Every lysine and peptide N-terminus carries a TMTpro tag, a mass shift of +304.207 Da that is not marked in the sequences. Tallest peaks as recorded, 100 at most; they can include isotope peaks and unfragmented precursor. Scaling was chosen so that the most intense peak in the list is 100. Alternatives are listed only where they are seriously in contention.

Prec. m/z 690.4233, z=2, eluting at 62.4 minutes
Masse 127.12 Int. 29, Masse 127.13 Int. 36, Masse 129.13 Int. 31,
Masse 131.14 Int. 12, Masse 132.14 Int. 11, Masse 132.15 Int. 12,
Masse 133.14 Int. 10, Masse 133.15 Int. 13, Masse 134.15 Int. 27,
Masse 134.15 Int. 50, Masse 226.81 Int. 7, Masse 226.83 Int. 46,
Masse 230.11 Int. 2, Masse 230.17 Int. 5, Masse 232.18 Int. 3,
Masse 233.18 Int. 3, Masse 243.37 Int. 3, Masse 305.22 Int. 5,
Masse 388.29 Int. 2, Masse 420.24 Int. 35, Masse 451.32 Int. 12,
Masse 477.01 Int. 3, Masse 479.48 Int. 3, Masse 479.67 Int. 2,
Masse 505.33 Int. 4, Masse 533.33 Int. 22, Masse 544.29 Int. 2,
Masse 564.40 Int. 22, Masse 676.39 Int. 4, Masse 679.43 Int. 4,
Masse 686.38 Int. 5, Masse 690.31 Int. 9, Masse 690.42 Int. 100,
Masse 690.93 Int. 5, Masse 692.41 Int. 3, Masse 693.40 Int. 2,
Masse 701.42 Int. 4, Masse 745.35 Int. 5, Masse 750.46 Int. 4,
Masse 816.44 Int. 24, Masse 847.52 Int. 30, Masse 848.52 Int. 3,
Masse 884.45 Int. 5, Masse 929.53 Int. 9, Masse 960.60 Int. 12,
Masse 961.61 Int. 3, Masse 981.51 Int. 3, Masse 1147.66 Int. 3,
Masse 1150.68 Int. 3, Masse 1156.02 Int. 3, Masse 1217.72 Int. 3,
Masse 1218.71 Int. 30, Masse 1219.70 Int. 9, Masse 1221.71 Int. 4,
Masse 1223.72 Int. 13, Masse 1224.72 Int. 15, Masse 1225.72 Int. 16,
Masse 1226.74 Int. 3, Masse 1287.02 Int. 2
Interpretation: DLPADLK
Conf.: high
Other possibilities: none
Modified residues: only the fixed ones
Formula: C50[13C]14H108N10[15N]4O18
Calculated monoisotopic mass: 1378.8317 Da
Precursor error: +0.2 ppm
Intensity explained: 71%
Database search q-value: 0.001
Observed mass: 1378.832 Da
Annotated peaks:
127.12  reporter ion
127.13  reporter ion
129.13  reporter ion
131.14  reporter ion
132.14  reporter ion
132.15  reporter ion
133.14  reporter ion
133.15  reporter ion
134.15  reporter ion
134.15  reporter ion
305.22  cleaved tag
420.24  b1
451.32  y1
505.33  a2
533.33  b2
564.40  y2
679.43  y3
690.42  p++
690.93  p++ iso1
701.42  b4
750.46  y4
816.44  b5
847.52  y5
848.52  y5 iso1
929.53  b6
960.60  y6
961.61  y6 iso1

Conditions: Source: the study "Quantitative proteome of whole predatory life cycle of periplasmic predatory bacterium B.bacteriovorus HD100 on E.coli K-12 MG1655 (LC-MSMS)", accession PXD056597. Sample species: Bdellovibrio bacteriovorus HD100. The sample: strain: HD100 and K-12 MG1655; material: cell pellet; genotype: wild type; medium: Ca/HEPES buffer. Proteins were digested with trypsin. Instrument | Orbitrap Fusion Lumos.